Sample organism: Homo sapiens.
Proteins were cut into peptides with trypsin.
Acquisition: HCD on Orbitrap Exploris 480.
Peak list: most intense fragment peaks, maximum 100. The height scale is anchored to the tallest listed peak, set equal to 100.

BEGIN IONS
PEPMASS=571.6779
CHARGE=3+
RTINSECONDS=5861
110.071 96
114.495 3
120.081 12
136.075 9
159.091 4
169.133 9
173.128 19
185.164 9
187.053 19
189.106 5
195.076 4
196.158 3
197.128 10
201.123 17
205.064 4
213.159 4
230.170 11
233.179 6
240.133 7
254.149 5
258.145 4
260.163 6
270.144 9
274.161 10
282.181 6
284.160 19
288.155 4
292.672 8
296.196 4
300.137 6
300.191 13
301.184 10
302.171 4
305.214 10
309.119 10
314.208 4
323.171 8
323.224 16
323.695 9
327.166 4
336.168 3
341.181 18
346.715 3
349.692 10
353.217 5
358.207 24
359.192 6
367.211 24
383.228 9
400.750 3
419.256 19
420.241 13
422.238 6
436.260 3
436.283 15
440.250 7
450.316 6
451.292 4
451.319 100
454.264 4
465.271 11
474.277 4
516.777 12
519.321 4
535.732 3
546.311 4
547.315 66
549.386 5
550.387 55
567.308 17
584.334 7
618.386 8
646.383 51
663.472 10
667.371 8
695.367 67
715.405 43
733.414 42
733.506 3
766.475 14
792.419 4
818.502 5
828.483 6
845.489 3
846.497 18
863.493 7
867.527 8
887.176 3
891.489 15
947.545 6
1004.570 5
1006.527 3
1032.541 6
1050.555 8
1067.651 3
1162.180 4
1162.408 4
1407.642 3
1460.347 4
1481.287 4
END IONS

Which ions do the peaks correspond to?
| m/z | ion |
|---|---|
| 451.319 | y(1) |
| 550.387 | y(2) |
| 663.472 | y(3) |
| 766.475 | y(4) |
| 867.527 | y(5) |
| 1067.651 | y(7) |
| 419.256 | b(1) |
| 547.315 | b(2) |
| 646.383 | b(3) |
| 733.414 | b(4) |
| 846.497 | b(5) |
| 947.545 | b(6) |
| 1050.555 | b(7) |
| 715.405 | b(4)-H2O |
| 828.483 | b(5)-H2O |
| 1032.541 | b(7)-H2O |
| 519.321 | a(2) |
| 618.386 | a(3) |
| 818.502 | a(5) |
| 282.181 | internal VSL-H2O |
| 284.160 | internal SLT-H2O |
| 300.191 | internal VSL |
| 302.171 | internal SLT |
| 305.214 | whole tag |

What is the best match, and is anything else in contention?
[TMTpro]-NQVSLTCLVK[TMTpro]
Assignment confidence: very strong
Alternative assignments: nothing close

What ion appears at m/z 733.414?
Ion: b(4). m/z: 733.414. Corresponds to the first 4 residues (NQVS), charge 1+.